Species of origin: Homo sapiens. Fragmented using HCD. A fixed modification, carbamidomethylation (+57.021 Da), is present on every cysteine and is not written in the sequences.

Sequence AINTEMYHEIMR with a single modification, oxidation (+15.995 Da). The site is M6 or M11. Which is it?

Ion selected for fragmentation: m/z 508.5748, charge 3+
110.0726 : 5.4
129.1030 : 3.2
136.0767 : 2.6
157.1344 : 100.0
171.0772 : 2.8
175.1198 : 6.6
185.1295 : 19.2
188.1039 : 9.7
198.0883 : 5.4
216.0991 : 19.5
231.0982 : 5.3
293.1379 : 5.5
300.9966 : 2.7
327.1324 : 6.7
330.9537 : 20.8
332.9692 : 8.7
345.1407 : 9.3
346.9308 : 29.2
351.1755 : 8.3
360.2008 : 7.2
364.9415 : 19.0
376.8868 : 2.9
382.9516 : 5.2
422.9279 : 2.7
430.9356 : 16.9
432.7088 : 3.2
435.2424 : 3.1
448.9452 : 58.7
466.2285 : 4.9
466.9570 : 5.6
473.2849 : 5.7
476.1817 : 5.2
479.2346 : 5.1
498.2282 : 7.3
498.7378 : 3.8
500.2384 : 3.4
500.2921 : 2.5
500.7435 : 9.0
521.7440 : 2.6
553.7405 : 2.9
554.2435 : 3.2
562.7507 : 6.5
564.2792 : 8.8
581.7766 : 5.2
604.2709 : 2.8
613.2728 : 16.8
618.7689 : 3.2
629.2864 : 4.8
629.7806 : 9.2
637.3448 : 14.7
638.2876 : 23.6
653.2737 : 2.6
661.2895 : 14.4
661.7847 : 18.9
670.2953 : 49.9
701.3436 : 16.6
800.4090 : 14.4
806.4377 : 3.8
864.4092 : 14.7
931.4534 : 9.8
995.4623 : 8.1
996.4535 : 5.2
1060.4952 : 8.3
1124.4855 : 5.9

Judged by y4 at 564.2792, y5 at 701.3436 and y6 at 864.4092, the fit is to M11 and not to M6. The site of modification is M11; the peptide is AINTEMYHEIM(ox)R.

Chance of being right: 99%
Fragment matches:
175.12  y1
435.24  y3
564.28  y4
701.34  y5
351.18  y5^2+
864.41  y6
432.71  y6^2+
498.23  y7^2+
1124.49  y8
562.75  y8^2+
613.27  y9^2+
670.30  y10^2+
185.13  b2
637.34  y5-CH4SO
800.41  y6-CH4SO
931.45  y7-CH4SO
466.23  y7-CH4SO^2+
1060.50  y8-CH4SO
553.74  y8-H2O^2+
604.27  y9-H2O^2+
661.29  y10-H2O^2+
661.78  y10-NH3^2+
157.13  a2
188.10  NT-CO internal
198.09  NT-H2O internal
216.10  NT internal
231.10  TE internal
327.13  NTE-H2O internal
345.14  NTE internal
476.18  NTEM internal
110.07  imm. H
136.08  imm. Y
554.24  y8-H2O^2+ 13C